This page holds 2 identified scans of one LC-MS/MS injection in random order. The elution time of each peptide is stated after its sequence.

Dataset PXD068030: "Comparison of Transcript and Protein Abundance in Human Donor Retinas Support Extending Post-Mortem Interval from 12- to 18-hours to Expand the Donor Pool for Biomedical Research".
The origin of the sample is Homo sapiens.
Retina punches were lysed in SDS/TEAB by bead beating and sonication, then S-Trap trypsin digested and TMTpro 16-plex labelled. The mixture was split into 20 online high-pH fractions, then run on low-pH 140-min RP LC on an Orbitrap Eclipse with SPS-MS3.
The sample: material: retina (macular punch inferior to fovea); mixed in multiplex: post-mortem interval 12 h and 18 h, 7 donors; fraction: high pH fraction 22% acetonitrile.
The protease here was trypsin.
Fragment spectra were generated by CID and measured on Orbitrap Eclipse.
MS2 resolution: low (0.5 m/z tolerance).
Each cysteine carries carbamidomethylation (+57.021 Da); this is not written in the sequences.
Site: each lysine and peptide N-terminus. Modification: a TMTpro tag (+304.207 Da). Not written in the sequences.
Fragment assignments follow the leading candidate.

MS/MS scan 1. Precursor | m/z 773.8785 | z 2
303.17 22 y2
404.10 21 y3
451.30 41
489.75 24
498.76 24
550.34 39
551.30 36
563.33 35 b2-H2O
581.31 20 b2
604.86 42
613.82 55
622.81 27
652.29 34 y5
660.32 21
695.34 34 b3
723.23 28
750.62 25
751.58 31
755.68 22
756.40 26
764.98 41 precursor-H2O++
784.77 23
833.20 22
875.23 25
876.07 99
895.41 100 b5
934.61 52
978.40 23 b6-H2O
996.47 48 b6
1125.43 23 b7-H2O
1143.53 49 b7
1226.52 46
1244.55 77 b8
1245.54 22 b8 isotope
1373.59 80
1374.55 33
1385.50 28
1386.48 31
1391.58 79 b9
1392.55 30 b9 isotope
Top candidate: EFNAETFTFH
Certainty: 0.99
Elution time: 68.5 minutes

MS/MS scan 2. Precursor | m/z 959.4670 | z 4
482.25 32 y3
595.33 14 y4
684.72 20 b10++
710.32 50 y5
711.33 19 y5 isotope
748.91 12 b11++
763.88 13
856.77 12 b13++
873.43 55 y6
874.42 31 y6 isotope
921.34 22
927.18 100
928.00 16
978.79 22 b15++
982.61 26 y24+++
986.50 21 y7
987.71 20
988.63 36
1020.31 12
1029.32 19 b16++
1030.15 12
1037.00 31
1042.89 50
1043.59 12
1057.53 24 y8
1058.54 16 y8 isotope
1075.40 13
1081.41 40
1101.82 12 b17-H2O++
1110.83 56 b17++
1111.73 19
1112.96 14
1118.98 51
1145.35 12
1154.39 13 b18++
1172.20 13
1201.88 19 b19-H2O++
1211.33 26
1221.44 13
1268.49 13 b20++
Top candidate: NATLSVHQLVENTDETYSIDNEALYDICFR
Certainty: 0.99
Elution time: 117.5 minutes